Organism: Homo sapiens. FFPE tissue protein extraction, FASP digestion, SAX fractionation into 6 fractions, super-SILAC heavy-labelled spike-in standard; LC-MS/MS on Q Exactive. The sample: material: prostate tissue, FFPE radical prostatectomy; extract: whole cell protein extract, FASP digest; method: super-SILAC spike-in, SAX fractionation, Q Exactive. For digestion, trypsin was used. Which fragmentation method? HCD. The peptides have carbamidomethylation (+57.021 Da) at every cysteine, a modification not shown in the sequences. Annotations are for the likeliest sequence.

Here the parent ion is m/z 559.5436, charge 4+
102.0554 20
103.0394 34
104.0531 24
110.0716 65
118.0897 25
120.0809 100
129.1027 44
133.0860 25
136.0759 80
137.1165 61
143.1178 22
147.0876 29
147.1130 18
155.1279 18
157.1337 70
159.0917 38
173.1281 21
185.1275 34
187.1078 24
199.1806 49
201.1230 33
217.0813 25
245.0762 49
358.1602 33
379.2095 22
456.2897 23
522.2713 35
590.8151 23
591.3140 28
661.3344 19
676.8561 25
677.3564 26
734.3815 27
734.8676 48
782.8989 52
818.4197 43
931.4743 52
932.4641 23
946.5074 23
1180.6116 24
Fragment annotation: 379.2095 y(3) | 818.4197 y(6) | 946.5074 y(7) | 1180.6116 y(9) | 590.8151 y(9)^2 | 676.8561 y(11)^2 | 734.3815 y(12)^2 | 782.8989 y(13)^2 | 522.2713 y(13)^3 | 199.1806 a(2) | 358.1602 internal LDE | 102.0554 immonium E | 110.0716 immonium H | 120.0809 immonium F | 136.0759 immonium Y | 591.3140 y(9)^2 13C | 677.3564 y(11)^2 13C
Rank 1: LLDELSPN(+0.98)TAPHKYYIGFR 90%
Modified residues: deamidation on N8; Chemical formula: C104H155N25O30; Theoretical neutral mass: 2234.1372 Da; Error: +3.6 ppm; Matched intensity: 47%; Protein match: Ferrochelatase, mitochondrial (FECH, P22830); Position in protein: 146-164; Species: Homo sapiens; Observed mass: 2234.145 Da